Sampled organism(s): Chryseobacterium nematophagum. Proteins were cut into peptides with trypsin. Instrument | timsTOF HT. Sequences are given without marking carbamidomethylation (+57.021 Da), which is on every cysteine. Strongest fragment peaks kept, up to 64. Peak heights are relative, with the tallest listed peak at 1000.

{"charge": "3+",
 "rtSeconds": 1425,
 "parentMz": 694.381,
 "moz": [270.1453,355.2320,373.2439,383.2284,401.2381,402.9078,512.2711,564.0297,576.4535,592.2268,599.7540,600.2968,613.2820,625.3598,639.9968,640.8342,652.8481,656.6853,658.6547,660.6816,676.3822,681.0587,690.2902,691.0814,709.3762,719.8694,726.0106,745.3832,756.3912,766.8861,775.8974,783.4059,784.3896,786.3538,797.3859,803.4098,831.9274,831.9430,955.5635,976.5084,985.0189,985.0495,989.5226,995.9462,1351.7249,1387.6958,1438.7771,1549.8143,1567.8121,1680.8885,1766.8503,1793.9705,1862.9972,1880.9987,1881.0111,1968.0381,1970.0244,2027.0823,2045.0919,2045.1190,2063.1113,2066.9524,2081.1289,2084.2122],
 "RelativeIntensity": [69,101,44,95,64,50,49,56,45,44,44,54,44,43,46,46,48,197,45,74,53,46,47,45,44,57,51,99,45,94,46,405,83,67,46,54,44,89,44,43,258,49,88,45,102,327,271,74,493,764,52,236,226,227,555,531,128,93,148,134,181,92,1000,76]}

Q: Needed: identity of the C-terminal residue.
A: Lysine, i.e. K.

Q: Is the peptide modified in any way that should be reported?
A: No, none.

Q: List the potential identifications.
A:
1) LSSILESPKHNTEEKLQK (confidence 99%)

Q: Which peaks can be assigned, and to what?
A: 989.5226 (y8), 1351.7249 (y11), 676.3822 (y11²⁺), 1438.7771 (y12), 1567.8121 (y13), 1680.8885 (y14), 1793.9705 (y15), 1881.0111 (y16), 1968.0381 (y17), 656.6853 (y17³⁺), 401.2381 (b4), 955.5635 (b9), 783.4059 (b14²⁺), 1549.8143 (y13-H2O), 775.8974 (y13-NH3²⁺), 831.9430 (y14-H2O²⁺), 1862.9972 (y16-H2O), 270.1453 (b3-H2O), 383.2284 (b4-H2O), 625.3598 (b6-H2O), 373.2439 (a4), 2081.1289 (parent)